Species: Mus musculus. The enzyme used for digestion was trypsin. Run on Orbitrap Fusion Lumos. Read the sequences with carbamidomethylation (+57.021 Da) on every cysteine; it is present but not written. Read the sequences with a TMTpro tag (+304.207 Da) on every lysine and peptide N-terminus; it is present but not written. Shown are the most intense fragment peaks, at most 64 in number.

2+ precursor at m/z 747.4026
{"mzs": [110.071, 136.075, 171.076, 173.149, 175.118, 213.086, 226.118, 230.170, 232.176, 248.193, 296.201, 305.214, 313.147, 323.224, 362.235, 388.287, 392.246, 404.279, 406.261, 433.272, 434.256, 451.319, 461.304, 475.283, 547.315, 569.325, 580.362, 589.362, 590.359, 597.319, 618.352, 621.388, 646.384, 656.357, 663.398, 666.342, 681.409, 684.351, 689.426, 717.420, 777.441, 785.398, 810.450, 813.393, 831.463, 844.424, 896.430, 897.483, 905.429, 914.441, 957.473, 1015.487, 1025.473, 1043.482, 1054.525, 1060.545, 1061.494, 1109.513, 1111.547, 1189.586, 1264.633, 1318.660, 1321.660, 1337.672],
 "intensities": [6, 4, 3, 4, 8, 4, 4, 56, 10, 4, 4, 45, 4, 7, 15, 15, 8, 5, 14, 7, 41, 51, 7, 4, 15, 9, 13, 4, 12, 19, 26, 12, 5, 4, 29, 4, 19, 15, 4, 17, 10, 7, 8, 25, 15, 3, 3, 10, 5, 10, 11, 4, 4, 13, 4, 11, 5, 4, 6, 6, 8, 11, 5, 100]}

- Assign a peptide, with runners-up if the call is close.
  EYSETEK
Confidence: 0.99

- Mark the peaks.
  136.075 -> immonium Y, 305.214 -> intact tag, 406.261 -> a(1), 434.256 -> b(1), 451.319 -> y(1), 569.325 -> a(2), 580.362 -> y(2), 597.319 -> b(2), 656.357 -> a(3), 663.398 -> y(3)-H2O, 666.342 -> b(3)-H2O, 681.409 -> y(3), 684.351 -> b(3), 785.398 -> a(4), 810.450 -> y(4), 813.393 -> b(4), 896.430 -> b(5)-H2O, 897.483 -> y(5), 914.441 -> b(5), 1015.487 -> a(6), 1025.473 -> b(6)-H2O, 1043.482 -> b(6), 1060.545 -> y(6)

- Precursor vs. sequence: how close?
  By calculation the m/z is 747.4026, which means an error of 0.0 ppm.

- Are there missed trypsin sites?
  The peptide contains none.